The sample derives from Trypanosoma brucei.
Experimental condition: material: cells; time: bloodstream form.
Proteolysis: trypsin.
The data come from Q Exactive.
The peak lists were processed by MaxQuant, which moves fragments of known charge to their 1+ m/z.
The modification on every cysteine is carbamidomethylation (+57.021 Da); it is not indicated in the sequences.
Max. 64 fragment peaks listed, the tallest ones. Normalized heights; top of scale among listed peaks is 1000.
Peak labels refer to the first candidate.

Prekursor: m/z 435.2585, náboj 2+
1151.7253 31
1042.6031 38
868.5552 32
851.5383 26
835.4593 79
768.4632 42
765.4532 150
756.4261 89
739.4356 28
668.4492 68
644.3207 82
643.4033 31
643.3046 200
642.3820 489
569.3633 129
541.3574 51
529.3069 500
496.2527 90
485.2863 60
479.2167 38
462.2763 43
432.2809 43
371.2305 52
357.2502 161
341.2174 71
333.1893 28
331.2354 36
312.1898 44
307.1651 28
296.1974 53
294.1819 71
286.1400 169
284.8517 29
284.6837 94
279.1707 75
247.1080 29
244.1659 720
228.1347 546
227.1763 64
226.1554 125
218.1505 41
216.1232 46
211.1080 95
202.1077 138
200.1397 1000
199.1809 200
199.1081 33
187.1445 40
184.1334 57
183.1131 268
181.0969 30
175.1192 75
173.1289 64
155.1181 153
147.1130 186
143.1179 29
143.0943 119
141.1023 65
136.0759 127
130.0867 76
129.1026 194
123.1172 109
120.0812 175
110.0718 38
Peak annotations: 147.1130: y1 +K | 244.1659: y2 +P | 357.2502: y3 +L | 642.3820: y6 +IGD | 228.1347: b2 +NL | 341.2174: b3 +I | 129.1026: y1-H2O | 130.0867: y1-NH3 | 226.1554: y2-H2O | 211.1080: b2-NH3 | 200.1397: a2 | 199.1809: int LI-CO | 227.1763: int LI | 286.1400: int IGD
Rank 1: NLIGDLPK (confidence 99%)
PTMs: none | Elemental formula: C39H68N10O12 | Monoisotopic mass: 868.5018 Da | Explained intensity: 51% | Cleavages seen: 5 of 7 | Protein's organism: Trypanosoma brucei | Measured neutral mass: 868.502 Da | Residues the ladder does not order: N1-L2, G4-D5